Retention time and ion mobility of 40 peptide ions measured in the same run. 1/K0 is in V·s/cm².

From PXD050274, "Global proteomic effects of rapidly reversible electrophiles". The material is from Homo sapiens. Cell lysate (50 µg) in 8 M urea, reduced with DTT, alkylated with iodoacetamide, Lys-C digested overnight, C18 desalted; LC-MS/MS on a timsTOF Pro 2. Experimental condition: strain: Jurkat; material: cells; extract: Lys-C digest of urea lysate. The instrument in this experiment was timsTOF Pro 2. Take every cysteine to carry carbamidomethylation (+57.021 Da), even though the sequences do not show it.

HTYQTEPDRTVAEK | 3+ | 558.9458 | 14.9 min | 0.822
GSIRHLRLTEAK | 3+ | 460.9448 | 16.6 min | 0.778
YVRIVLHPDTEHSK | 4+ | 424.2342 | 20.7 min | 0.782
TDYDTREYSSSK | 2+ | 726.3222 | 16.1 min | 0.984
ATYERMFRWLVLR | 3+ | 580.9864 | 39.4 min | 0.839
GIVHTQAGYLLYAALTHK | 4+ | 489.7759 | 37.6 min | 0.809
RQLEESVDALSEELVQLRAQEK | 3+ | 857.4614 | 39.0 min | 1.086
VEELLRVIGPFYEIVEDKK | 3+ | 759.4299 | 45.6 min | 0.991
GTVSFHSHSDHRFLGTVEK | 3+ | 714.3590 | 20.8 min | 0.942
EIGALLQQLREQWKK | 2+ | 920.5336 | 38.8 min | 1.197
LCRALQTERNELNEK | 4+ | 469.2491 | 19.8 min | 0.822
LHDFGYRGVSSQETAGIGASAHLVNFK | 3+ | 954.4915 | 31.3 min | 1.189
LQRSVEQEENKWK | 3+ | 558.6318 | 18.7 min | 0.861
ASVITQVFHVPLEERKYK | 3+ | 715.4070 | 32.1 min | 0.973
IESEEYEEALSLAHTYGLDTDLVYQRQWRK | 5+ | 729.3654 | 42.5 min | 0.947
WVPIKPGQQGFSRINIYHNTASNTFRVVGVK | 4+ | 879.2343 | 33.1 min | 1.101
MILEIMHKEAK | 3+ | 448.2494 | 26.2 min | 0.750
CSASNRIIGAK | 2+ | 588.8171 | 16.4 min | 0.897
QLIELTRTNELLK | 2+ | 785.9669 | 33.1 min | 1.105
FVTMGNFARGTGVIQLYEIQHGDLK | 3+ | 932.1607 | 39.5 min | 1.144
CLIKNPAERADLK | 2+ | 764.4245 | 21.6 min | 1.034
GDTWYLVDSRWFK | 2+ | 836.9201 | 41.3 min | 1.105
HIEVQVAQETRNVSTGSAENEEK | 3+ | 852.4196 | 22.2 min | 1.083
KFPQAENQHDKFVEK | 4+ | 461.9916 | 17.9 min | 0.762
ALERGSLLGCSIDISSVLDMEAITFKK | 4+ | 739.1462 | 47.1 min | 0.975
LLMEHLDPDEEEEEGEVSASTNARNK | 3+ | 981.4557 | 28.2 min | 1.173
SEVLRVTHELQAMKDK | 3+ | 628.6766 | 25.7 min | 0.908
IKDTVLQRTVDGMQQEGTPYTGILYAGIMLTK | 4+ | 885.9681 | 45.7 min | 1.076
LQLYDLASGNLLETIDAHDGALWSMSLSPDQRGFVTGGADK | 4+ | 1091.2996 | 50.9 min | 1.156
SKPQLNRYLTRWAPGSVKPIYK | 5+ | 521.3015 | 29.1 min | 0.854
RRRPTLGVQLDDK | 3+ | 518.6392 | 19.1 min | 0.792
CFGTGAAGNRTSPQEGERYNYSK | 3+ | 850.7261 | 19.8 min | 1.003
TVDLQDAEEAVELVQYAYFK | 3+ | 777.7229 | 53.4 min | 1.016
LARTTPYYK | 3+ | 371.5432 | 18.1 min | 0.713
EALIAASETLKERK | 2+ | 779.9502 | 23.4 min | 1.073
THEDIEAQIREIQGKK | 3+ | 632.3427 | 25.4 min | 0.880
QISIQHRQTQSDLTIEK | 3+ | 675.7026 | 21.8 min | 0.897
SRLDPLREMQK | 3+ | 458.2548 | 23.1 min | 0.805
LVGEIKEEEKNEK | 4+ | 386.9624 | 16.6 min | 0.745
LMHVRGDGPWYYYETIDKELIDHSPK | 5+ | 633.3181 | 39.0 min | 0.887